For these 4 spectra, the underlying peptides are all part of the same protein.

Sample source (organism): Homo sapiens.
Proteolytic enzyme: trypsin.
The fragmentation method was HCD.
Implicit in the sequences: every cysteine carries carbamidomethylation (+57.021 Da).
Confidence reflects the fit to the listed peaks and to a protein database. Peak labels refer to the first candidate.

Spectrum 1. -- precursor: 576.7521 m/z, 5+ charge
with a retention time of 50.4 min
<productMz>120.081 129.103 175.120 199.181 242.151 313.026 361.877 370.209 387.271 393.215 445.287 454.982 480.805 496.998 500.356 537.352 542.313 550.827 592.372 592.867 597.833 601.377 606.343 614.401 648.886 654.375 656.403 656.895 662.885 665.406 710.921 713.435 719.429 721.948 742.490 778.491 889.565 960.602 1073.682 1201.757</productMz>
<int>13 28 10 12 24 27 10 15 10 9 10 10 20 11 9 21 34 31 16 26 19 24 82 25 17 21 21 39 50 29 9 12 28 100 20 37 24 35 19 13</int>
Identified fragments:
175.120,y_1 +R
387.271,y_3 +VL
500.356,y_4 +L
614.401,y_5 +N
742.490,y_6 +K
889.565,y_7 +F
445.287,y_7++
960.602,y_8 +A
480.805,y_8++
1073.682,y_9 +I
537.352,y_9++
1201.757,y_10 +Q
601.377,y_10++
665.406,y_11++ +Q
721.948,y_12++ +L
778.491,y_13++ +I
713.435,b_6
542.313,b_9++ +ELQ
361.877,b_9+++
606.343,b_10++ +Q
662.885,b_11++ +L
719.429,b_12++ +I
592.867,y_10-NH3++
656.895,y_11-NH3++
597.833,b_10-NH3++
654.375,b_11-NH3++
710.921,b_12-NH3++
242.151,int LQ
370.209,int LQQ
120.081,F immonium
Peptide matches:
#1 IKQKQSELQQLILQQIAFKNLVLR: 0.99

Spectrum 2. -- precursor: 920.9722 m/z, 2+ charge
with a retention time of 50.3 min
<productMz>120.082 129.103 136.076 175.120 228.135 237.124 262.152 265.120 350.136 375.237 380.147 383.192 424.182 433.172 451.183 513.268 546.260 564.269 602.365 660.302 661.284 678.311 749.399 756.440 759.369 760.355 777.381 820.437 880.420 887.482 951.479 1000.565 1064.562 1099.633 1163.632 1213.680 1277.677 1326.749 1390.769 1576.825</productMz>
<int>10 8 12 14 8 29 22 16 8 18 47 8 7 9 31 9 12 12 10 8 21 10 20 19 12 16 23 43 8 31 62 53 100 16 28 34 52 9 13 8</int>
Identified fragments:
175.120,y_1 +R
262.152,y_2 +S
375.237,y_3 +I
602.365,y_5 +NI
749.399,y_6 +M(+15.99)
820.437,y_7 +A
951.479,y_8 +M
1064.562,y_9 +L
1163.632,y_10 +V
1277.677,y_11 +N
1390.769,y_12 +L
1576.825,y_14 +DA
265.120,b_2 +TY
380.147,b_3 +D
451.183,b_4 +A
564.269,b_5 +L
678.311,b_6 +N
777.381,b_7 +V
756.440,y_7-CH4SO
887.482,y_8-CH4SO
1000.565,y_9-CH4SO
1099.633,y_10-CH4SO
1213.680,y_11-CH4SO
433.172,b_4-H2O
546.260,b_5-H2O
660.302,b_6-H2O
661.284,b_6-NH3
759.369,b_7-H2O
760.355,b_7-NH3
237.124,a_2
228.135,int LN
350.136,int YDA
136.076,Y immonium
Peptide matches:
#1 TYDALNVLMAM(+15.99)NIISR: 0.99

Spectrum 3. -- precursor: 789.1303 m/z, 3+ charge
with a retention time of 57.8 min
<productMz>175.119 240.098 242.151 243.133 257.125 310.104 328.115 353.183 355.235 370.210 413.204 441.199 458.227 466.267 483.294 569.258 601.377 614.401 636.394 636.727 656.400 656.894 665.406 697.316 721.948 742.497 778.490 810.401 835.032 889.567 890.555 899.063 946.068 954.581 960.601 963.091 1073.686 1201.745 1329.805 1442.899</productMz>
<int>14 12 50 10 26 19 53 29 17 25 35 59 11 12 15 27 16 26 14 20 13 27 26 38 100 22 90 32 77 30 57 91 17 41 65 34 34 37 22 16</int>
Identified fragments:
175.119,y_1 +R
614.401,y_5
742.497,y_6 +K
889.567,y_7 +F
960.601,y_8 +A
1073.686,y_9 +I
1201.745,y_10 +Q
601.377,y_10++
1329.805,y_11 +Q
665.406,y_11++
1442.899,y_12 +L
721.948,y_12++
778.490,y_13++ +I
835.032,y_14++ +L
899.063,y_15++ +Q
963.091,y_16++ +Q
328.115,b_3 +(-17.03)-QSE
441.199,b_4 +L
569.258,b_5 +Q
697.316,b_6 +Q
810.401,b_7 +L
656.894,y_11-NH3++
890.555,y_15-NH3++
954.581,y_16-NH3++
310.104,b_3-H2O
413.204,a_4
242.151,int LQ
243.133,int EL
257.125,int QQ
355.235,int QLI
370.210,int LQQ
458.227,int SELQ
483.294,int LQQL
Peptide matches:
#1 (-17.03)-QSELQQLILQQIAFKNLVLR: 0.99

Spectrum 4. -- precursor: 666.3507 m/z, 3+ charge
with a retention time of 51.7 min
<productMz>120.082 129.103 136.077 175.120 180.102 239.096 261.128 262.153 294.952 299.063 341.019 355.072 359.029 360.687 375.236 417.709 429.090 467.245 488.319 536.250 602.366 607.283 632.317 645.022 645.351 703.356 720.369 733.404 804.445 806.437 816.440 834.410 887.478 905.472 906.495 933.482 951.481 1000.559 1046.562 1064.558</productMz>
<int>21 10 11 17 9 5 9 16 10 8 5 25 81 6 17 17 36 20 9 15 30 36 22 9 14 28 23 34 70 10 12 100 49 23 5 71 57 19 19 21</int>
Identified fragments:
175.120,y_1 +R
262.153,y_2 +S
375.236,y_3 +I
488.319,y_4 +I
602.366,y_5 +N
733.404,y_6 +M
804.445,y_7 +A
951.481,y_8 +M(+15.99)
1064.558,y_9 +L
536.250,b_4
607.283,b_5 +A
720.369,b_6 +L
360.687,b_6++
834.410,b_7 +N
417.709,b_7++
933.482,b_8 +V
467.245,b_8++
1046.562,b_9 +L
887.478,y_8-CH4SO
1000.559,y_9-CH4SO
261.128,int LM(+15.99)
136.077,Y immonium
Peptide matches:
#1 RTYDALNVLM(+15.99)AMNIISR: 0.99

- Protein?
  Transcription factor Dp family member 3 (TFDP3, Q5H9I0).

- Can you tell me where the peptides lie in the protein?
  RTYDALNVLMAMNIISR (163-179), TYDALNVLMAMNIISR (164-179), IKQKQSELQQLILQQIAFKNLVLR (211-234), QSELQQLILQQIAFKNLVLR (215-234).

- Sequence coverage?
  In residues: 41 of 405, or 10%.